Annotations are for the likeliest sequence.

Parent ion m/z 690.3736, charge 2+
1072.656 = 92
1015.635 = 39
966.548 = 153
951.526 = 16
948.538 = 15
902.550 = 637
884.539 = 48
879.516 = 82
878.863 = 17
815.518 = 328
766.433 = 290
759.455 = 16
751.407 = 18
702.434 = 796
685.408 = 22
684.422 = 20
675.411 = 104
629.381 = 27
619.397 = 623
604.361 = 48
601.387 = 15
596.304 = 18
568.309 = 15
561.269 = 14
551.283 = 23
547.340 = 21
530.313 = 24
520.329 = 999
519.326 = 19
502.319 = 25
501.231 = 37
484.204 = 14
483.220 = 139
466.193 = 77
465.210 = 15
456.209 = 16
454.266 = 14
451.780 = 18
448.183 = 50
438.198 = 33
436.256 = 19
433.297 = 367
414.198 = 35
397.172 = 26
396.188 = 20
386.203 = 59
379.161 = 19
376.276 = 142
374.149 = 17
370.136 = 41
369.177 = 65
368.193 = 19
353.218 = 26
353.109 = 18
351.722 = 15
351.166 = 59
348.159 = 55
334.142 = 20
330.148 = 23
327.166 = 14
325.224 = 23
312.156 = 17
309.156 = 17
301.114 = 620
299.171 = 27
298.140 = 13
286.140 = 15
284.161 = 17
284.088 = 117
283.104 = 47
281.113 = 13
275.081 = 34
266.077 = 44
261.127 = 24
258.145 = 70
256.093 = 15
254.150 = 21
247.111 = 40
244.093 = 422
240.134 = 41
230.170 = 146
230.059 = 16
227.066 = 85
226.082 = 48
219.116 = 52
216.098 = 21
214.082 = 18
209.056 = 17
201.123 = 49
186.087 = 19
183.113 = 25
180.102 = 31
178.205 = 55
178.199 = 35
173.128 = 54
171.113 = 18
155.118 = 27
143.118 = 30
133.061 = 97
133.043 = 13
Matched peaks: 143.118 = int(GL-CO), 171.113 = int(GL), 173.128 = int(LS-CO), 183.113 = int(LS-H2O), 186.087 = int(QG), 201.123 = int(LS), 216.098 = a2, 219.116 = int(M[Oxidation]V-CO), 226.082 = b2-H2O, 227.066 = b2-NH3, 230.170 = whole tag, 240.134 = int(GLS-H2O), 244.093 = b2, 247.111 = int(M[Oxidation]V), 258.145 = int(GLS), 261.127 = int(IM[Oxidation]), 283.104 = b3-H2O, 284.088 = b3-NH3, 299.171 = int(QGL), 301.114 = b3, 330.148 = int(SIM[Oxidation]-H2O), 334.142 = int(M[Oxidation]VS), 348.159 = int(SIM[Oxidation]), 376.276 = y1, 386.203 = a4, 396.188 = b4-H2O, 397.172 = b4-NH3, 414.198 = b4, 433.297 = y2, 483.220 = b5-H2O, 484.204 = b5-NH3, 501.231 = b5, 502.319 = y3-H2O, 520.329 = y3, 596.304 = b6-H2O, 601.387 = y4-H2O, 619.397 = y4, 702.434 = y5-CH4SO, 766.433 = y5, 815.518 = y6-CH4SO, 879.516 = y6, 902.550 = y7-CH4SO, 948.538 = y7-H2O, 966.548 = y7, 1015.635 = y8-CH4SO, 1072.656 = y9-CH4SO
Proposed peptides:
1. DQGLSIM[Oxidation]VSGK[TMT6plex] | 0.99
Formula: C55[13C]4H103N14[15N]O20S
Calculated mass: 1378.7329 Da
Precursor error: -0.2 ppm
Matched intensity: 82%
Backbone bonds with an ion: 9 of 10
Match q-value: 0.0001
Protein: Vigilin (Hdlbp, Q8VDJ3)
Location: 122-132
Measured neutral mass: 1378.733 Da
Stretches of unproven order: D1-Q2

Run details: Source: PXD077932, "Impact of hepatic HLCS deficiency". Sample species: Mus musculus. The sample: run type: fraction series; material: liver; genotype: Hlcs floxed; time: 24 h fasted; tmt mix: eGFP-injected control and iCre-injected Hlcs liver knockout; fraction: 19. The proteins underwent trypsin digestion. For these measurements the instrument was Orbitrap Fusion Lumos and fragmentation was done by HCD.